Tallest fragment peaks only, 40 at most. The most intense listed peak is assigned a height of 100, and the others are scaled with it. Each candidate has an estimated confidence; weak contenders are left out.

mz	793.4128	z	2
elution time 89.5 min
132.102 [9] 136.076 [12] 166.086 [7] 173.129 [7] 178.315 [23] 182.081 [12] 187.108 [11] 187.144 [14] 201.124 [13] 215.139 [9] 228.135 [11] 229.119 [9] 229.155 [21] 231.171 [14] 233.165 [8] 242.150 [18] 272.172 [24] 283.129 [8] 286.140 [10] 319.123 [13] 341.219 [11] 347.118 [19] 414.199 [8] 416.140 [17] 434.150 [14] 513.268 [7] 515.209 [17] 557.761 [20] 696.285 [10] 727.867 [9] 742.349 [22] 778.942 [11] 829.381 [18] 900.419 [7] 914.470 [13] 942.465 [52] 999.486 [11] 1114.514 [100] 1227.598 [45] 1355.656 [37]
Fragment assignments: 132.102 y1 +L | 231.171 y2 +V | 742.349 b6 | 829.381 b7 +S | 942.465 b8 +I | 999.486 b9 +G | 1114.514 b10 +D | 557.761 b10++ | 1227.598 b11 +I | 1355.656 b12 +Q | 727.867 b13++ +V | 341.219 y3-H2O | 187.108 a2 | 914.470 a8 | 173.129 SI-CO internal | 201.124 SI internal | 228.135 QV internal | 229.119 DI internal | 242.150 IQ internal | 286.140 IGD internal | 414.199 GDIQ internal
Proposed peptide: DVNREQSIGDIQVL, probability 99%
Bond coverage: 8 of 13; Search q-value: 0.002; Protein: Inter-alpha-trypsin inhibitor heavy chain H5 (ITIH5, Q86UX2); Residues: 263-276; Protein's organism: Homo sapiens; Residues whose order the peaks leave open: D1-Q6

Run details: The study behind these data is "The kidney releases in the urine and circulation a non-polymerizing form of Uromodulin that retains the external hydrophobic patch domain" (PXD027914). The origin of the sample is Homo sapiens. Conditions of this sample: method: Orbitrap Fusion Lumos, chymotrypsin digest, EThcD. Proteins were digested with chymotrypsin. Fragmentation was done with HCD.